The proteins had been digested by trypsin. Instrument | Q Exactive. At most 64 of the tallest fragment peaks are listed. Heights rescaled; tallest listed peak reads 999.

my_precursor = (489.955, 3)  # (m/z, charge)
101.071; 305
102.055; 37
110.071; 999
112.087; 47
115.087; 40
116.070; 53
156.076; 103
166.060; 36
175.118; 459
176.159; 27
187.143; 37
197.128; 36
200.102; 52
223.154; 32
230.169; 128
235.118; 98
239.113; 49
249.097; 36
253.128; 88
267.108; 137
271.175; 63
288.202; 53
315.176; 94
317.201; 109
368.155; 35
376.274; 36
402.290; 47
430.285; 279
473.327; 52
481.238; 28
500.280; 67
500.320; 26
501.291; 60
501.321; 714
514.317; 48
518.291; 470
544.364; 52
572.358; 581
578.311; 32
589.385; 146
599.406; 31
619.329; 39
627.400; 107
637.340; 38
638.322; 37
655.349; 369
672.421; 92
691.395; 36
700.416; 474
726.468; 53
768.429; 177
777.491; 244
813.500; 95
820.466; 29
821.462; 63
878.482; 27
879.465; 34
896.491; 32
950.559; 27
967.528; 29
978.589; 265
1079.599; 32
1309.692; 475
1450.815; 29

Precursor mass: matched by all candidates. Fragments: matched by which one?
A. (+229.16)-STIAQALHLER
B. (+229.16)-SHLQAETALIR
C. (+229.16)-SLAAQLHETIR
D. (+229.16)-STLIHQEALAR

Answer: C ((+229.16)-SLAAQLHETIR). b and y ions matched in the spectrum: 2 for A, 3 for B, 15 for C and 3 for D.

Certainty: firm
Annotation: 101.071 (imm(Q)), 102.055 (imm(E)), 110.071 (imm(H)), 112.087 (imm(R-NH3)), 175.118 (y1), 200.102 (internal-AQ), 230.169 (intact tag), 239.113 (internal-HE-CO), 249.097 (internal-HE-H2O), 267.108 (internal-HE), 271.175 (y2-NH3), 288.202 (y2), 317.201 (b1), 368.155 (internal-HET), 402.290 (a2), 430.285 (b2), 473.327 (a3), 481.238 (internal-LHET), 500.280 (y4-H2O), 501.321 (b3), 518.291 (y4), 544.364 (a4), 572.358 (b4), 637.340 (y5-H2O), 638.322 (y5-NH3), 655.349 (y5), 672.421 (a5), 700.416 (b5), 768.429 (y6), 813.500 (b6), 878.482 (y7-H2O), 879.465 (y7-NH3), 896.491 (y7), 950.559 (b7), 967.528 (y8), 1079.599 (b8)